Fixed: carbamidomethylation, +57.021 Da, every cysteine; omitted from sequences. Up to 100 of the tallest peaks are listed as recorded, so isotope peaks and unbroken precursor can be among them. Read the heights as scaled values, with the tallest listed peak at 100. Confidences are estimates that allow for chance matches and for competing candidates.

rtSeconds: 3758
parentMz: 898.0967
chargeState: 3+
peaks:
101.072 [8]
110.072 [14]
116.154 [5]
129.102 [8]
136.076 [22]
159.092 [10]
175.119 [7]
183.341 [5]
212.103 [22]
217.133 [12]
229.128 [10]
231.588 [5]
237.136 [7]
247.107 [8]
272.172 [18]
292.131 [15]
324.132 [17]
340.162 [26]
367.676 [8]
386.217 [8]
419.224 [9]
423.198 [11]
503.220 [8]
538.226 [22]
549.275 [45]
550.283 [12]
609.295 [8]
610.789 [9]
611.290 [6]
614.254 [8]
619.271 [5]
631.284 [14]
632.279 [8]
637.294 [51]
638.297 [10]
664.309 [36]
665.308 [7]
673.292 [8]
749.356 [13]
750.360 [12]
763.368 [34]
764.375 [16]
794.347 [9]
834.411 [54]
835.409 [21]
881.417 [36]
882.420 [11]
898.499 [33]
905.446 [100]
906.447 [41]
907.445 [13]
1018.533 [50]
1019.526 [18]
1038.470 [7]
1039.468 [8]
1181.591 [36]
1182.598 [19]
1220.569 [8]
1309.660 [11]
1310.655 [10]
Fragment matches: 101.072 is Imm-Q | 110.072 is Imm-H | 136.076 is Imm-Y | 175.119 is y1 | 212.103 is b4^2 | 237.136 is HV internal | 272.172 is y2 | 292.131 is QY internal | 324.132 is b3 | 340.162 is PNQ internal | 367.676 is b7^2 | 386.217 is y3 | 423.198 is b4 | 538.226 is b5 | 549.275 is y4 | 550.283 is y4+i | 609.295 is a6 | 610.789 is b11^2 | 611.290 is b11^2+i | 631.284 is PNQYQ internal | 637.294 is b6 | 638.297 is b6+i | 664.309 is y5 | 665.308 is y5+i | 763.368 is y6 | 764.375 is y6+i | 794.347 is PNQYQY internal | 834.411 is y7 | 835.409 is y7+i | 881.417 is b8 | 882.420 is b8+i | 905.446 is y8 | 906.447 is y8+i | 907.445 is y8+2i | 1018.533 is y9 | 1181.591 is y10 | 1182.598 is y10+i | 1220.569 is b11 | 1309.660 is y11 | 1310.655 is y11+i
Proposed sequence: GEHVDVPFPNQYQYIAAVDYNPR (firm)
Modifications: none
Molecular formula: C123H174N32O37
Calculated monoisotopic mass: 2691.2718 Da
Mass error: -1.3 ppm
Share of listed intensity explained: 81%
Bonds covered: 18 of 22
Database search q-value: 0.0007

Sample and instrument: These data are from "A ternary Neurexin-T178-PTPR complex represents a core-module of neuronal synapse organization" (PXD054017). Species in the dataset: Mus musculus and Rattus norvegicus. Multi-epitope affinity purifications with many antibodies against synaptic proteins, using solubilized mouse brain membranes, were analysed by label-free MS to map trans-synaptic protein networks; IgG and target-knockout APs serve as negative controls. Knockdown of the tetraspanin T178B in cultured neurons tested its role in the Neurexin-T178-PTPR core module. Sample details: genotype: T178B knockdown (shRNA); treatment: affinity purification with anti-PTPRS; method: Q Exactive HF-X, HCD top25. The protein sample was treated with trypsin for digestion.